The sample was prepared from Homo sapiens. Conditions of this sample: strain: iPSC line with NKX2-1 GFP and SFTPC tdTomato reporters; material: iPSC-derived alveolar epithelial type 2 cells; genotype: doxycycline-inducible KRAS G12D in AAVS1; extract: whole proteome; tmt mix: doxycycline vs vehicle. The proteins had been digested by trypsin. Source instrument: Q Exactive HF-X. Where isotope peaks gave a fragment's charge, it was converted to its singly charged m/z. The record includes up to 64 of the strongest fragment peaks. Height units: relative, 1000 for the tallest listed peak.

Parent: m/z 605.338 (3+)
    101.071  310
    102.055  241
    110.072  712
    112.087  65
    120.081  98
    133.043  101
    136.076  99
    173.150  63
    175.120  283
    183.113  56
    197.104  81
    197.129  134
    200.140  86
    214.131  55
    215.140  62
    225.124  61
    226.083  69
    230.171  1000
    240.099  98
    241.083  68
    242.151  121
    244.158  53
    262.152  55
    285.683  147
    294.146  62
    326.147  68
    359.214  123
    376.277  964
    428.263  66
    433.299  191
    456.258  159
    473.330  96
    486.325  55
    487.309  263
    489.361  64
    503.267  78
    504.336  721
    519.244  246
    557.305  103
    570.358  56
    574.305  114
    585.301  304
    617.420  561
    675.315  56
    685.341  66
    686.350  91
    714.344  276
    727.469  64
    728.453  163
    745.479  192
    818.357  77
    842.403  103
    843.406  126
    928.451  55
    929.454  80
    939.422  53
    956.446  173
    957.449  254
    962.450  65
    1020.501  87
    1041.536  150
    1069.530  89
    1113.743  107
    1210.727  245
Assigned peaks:
y1 +K[TMT6plex]	376.277
y2 +Q	504.336
y3 +L	617.420
y4 +Q	745.479
b2 +GR	214.131
b4 +EL	456.258
b5 +E	585.301
b6 +E	714.344
b7 +Q	842.403
b8 +N	956.446
b9 +L	1069.530
y2-H2O	486.325
y2-NH3	487.309
y2-NH3²⁺	244.158
y4-H2O	727.469
y4-NH3	728.453
b2-NH3	197.104
b3-NH3	326.147
b8-NH3	939.422
a4	428.263
a5	557.305
a6	686.350
a8	928.451
a9	1041.536
immonium Q	101.071
immonium E	102.055
immonium R-NH3	112.087
tag ion	230.171
Candidate: GRELEEQNLQLQK[TMT6plex]
Est. probability: 99%
PTMs: a TMT 6/10/11-plex tag on K13
Share of listed intensity explained: 59%
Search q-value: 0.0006
Source protein: Cingulin (CGN, Q9P2M7)
Protein positions: 676-688
Stretches of unproven order: G1-R2, E3-L4